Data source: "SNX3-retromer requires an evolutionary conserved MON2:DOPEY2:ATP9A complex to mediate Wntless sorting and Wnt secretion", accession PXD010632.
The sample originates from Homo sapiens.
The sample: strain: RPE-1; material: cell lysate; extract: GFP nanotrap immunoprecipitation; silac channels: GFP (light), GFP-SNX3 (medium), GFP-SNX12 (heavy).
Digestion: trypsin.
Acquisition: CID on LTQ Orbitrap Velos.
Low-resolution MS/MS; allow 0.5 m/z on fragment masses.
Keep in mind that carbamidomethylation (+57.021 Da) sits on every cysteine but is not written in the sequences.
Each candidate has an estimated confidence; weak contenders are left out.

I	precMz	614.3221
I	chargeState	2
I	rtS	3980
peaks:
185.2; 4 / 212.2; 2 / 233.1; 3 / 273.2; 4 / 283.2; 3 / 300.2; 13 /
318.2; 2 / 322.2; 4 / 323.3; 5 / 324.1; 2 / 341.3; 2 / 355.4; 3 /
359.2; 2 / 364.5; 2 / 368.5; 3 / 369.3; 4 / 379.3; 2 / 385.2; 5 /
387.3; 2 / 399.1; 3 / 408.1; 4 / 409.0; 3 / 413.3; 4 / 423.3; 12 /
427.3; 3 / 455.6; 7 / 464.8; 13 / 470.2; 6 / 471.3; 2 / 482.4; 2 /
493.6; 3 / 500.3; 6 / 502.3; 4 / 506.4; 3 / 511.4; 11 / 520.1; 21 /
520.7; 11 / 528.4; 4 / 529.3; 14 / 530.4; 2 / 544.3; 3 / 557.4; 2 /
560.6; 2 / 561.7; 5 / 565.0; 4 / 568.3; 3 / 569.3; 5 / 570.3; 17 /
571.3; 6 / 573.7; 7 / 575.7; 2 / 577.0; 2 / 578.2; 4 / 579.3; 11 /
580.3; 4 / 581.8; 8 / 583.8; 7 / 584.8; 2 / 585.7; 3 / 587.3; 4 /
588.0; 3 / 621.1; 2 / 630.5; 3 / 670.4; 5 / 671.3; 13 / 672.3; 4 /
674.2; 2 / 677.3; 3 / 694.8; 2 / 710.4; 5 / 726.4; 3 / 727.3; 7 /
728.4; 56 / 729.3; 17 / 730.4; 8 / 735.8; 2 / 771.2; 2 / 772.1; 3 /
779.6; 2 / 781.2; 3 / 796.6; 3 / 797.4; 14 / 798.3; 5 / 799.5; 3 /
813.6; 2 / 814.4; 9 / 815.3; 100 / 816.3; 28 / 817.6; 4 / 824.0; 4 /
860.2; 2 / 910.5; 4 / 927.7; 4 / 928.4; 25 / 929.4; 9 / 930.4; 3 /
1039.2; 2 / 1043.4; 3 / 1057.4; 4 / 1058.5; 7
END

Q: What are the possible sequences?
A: GLEISGTFTHR[+10.0083] (0.99)

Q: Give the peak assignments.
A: y1 = 185.2; b3 = 300.2; y2 = 322.2; a4 = 385.2; b4 = 413.3; y3 = 423.3; y8++ = 464.8; b5 = 500.3; y9++ = 529.3; y4 = 570.3; y4 isotope = 571.3; y5 = 671.3; y5 isotope = 672.3; y6-H2O = 710.4; y6 = 728.4; y6 isotope = 729.3; y7-H2O = 797.4; y7 = 815.3; y7 isotope = 816.3; y8-H2O = 910.5; y8 = 928.4; y8 isotope = 929.4; b10 = 1043.4; y9 = 1057.4

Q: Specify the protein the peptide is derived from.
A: AP-2 complex subunit beta (AP2B1, P63010), residues 722 to 732.

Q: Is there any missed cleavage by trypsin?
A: The peptide contains none.

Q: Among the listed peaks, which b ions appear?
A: b3, b4, b5 and b10.